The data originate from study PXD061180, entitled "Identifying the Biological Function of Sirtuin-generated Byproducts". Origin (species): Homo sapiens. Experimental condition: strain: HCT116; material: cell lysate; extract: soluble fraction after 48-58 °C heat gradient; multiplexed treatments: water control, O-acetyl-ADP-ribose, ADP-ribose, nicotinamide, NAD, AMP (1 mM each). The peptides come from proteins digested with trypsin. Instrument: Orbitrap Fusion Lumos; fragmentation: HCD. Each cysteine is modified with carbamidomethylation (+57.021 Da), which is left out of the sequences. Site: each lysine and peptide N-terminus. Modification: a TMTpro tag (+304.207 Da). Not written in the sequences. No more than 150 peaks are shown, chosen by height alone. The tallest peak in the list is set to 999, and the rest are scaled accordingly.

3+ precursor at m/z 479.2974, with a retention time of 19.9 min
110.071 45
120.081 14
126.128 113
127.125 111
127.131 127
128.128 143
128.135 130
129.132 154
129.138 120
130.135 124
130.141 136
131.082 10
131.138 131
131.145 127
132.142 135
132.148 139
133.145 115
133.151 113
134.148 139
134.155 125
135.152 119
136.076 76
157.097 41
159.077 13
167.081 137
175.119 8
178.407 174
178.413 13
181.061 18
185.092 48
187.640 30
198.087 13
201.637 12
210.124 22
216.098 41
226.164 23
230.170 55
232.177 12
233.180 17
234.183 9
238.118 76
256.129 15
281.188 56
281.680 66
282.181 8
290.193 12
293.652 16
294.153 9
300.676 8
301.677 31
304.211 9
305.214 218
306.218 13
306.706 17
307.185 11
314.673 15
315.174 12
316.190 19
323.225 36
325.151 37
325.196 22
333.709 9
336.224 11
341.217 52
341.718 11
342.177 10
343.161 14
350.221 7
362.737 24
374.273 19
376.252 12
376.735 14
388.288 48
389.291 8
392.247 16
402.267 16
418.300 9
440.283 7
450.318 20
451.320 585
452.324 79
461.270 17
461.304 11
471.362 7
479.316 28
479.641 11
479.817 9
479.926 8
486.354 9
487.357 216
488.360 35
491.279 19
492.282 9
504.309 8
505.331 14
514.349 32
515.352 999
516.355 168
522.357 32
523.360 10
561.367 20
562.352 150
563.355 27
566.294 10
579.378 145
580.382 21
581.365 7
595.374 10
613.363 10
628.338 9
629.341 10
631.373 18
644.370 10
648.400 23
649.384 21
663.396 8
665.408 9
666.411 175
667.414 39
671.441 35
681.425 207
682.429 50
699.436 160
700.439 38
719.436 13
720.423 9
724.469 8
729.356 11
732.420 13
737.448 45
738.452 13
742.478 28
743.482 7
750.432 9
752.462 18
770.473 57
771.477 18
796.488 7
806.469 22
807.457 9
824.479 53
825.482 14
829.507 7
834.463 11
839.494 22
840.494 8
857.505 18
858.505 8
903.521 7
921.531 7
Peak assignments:
- y1, 451.320
- y1^2+, 226.164
- y2, 579.378
- y2^2+, 290.193
- y3, 666.411
- y3^2+, 333.709
- y4, 737.448
- y5, 824.479
- y6, 921.531
- y6^2+, 461.270
- b1, 402.267
- b2, 515.352
- b4, 699.436
- b5, 770.473
- b6, 857.505
- y2-H2O, 561.367
- y2-NH3, 562.352
- y2-NH3^2+, 281.680
- y3-H2O, 648.400
- y3-NH3, 649.384
- y3-NH3^2+, 325.196
- y4-H2O, 719.436
- y4-NH3, 720.423
- y5-H2O, 806.469
- y5-NH3, 807.457
- y6-H2O, 903.521
- b4-H2O, 681.425
- b5-H2O, 752.462
- b6-H2O, 839.494
- a1, 374.273
- a2, 487.357
- a4, 671.441
- a5, 742.478
- a6, 829.507
- int SA-CO, 131.082
- int PS-CO, 157.097
- int SA, 159.077
- int PS-H2O, 167.081
- int PS, 185.092
- int SQ-H2O, 198.087
- int SQ, 216.098
- int PSA-H2O, 238.118
- int PSA, 256.129
- int PSAS, 343.161
- cleaved tag, 305.214
- reporter, 126.128
- reporter, 127.125
- reporter, 127.131
- reporter, 128.128
- reporter, 128.135
- reporter, 129.132
- reporter, 129.138
- reporter, 130.135
- reporter, 130.141
- reporter, 131.138
- reporter, 131.145
- reporter, 132.142
- reporter, 132.148
- reporter, 133.145
- reporter, 133.151
- reporter, 134.148
- reporter, 134.155
- reporter, 135.152
- y2-NH3^2+ isotope, 282.181
- cleaved tag isotope, 306.218
- y1 isotope, 452.324
- a2 isotope, 488.360
- b2 isotope, 516.355
- y2-NH3 isotope, 563.355
- y2 isotope, 580.382
- y3 isotope, 667.414
- b4-H2O isotope, 682.429
- b4 isotope, 700.439
- y4 isotope, 738.452
- a5 isotope, 743.482
- b5 isotope, 771.477
- y5 isotope, 825.482
- b6-H2O isotope, 840.494
- b6 isotope, 858.505
Call: PLPSASQK
ID confidence: 99%
Lower-ranked matches: -
Theoretical neutral mass: 1434.8692 Da; Precursor error: +0.8 ppm; Bonds covered: 7 of 7; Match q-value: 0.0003; Source protein: Protein LSM14 homolog A (LSM14A, Q8ND56); Species: Homo sapiens; Neutral mass: 1434.870 Da; Stretches of unproven order: none